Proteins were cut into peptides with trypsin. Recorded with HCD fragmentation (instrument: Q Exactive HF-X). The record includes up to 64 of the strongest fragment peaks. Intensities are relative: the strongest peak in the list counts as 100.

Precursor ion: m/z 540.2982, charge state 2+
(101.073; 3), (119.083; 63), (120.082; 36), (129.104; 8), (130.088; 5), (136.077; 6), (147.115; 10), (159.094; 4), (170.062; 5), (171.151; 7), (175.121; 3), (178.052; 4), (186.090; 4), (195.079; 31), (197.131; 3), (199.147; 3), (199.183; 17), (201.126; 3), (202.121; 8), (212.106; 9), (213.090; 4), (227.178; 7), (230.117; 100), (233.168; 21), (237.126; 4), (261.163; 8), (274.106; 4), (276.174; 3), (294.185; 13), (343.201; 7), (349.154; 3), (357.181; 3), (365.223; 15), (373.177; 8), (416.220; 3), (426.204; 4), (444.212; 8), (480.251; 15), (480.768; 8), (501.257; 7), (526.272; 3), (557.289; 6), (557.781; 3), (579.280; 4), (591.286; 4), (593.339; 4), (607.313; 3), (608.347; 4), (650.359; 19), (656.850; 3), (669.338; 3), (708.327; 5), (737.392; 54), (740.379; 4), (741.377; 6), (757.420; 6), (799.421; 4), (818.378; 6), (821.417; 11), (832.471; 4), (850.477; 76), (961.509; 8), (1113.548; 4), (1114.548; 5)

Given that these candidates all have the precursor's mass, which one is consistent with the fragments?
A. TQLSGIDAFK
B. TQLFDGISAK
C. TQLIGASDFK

(A)
Matched b and y ions by option: 10 for A, 5 for B and 6 for C.

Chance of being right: 99%
Interpreted peaks: {"101.073": "immonium Q", "120.082": "immonium F", "129.104": "y1-18", "130.088": "y1-17", "147.115": "y1", "201.126": "internal LS", "202.121": "a2", "212.106": "b2-18", "213.090": "b2-17", "230.117": "b2", "276.174": "y2-18", "294.185": "y2", "343.201": "b3", "357.181": "internal GIDA", "365.223": "y3", "373.177": "internal SGID", "480.251": "y4", "480.768": "y9-18(2+)", "593.339": "y5", "650.359": "y6", "737.392": "y7", "832.471": "y8-18", "850.477": "y8", "961.509": "y9-17"}